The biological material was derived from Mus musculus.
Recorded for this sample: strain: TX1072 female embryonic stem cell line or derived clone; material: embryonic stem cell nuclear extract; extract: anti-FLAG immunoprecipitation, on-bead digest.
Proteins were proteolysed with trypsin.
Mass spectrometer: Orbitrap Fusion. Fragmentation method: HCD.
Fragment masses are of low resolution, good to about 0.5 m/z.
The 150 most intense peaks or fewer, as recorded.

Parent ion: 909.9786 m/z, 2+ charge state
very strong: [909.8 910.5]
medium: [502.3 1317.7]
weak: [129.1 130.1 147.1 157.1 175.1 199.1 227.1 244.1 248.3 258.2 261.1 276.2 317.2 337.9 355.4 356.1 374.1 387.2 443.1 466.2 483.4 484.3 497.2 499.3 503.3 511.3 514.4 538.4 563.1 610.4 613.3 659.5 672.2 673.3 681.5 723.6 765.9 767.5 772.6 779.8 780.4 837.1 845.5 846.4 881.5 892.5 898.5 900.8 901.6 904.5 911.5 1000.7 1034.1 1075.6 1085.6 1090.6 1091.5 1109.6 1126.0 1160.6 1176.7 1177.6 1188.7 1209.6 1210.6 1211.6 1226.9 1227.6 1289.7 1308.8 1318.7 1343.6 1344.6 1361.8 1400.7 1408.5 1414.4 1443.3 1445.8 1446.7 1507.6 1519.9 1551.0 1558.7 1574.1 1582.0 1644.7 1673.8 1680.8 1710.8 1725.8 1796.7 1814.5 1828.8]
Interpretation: FLIHVGRDHLEPEEK (very strong)
PTMs: none
Formula: C82H127N23O24
Calculated mass: 1817.9424 Da
Precursor mass error: +0.1 ppm
Matched intensity: 25%
Bonds covered: 10 of 14
Protein's organism: Mus musculus
Measured neutral mass: 1817.943 Da
Order not shown by the fragments: F1-L2, G6-D8, P12-E13
Fragment assignments: 129.1 is y1-H2O, 147.1 is y1, 258.2 is y2-H2O, 261.1 is b2, 276.2 is y2, 356.1 is b3-H2O, 374.1 is b3, 387.2 is y3-H2O, 483.4 is a4, 484.3 is y4-H2O, 502.3 is y4, 503.3 is y4 13C, 511.3 is b4, 538.4 is b9^2, 610.4 is b5, 613.3 is y5-H2O, 659.5 is b11^2, 723.6 is y12^2, 772.6 is b13^2, 881.5 is y7, 900.8 is prec-H2O^2, 1075.6 is b9, 1188.7 is b10, 1209.6 is y10, 1210.6 is y10 13C, 1289.7 is a11, 1308.8 is y11, 1317.7 is b11, 1318.7 is b11 13C, 1445.8 is y12, 1446.7 is y12 13C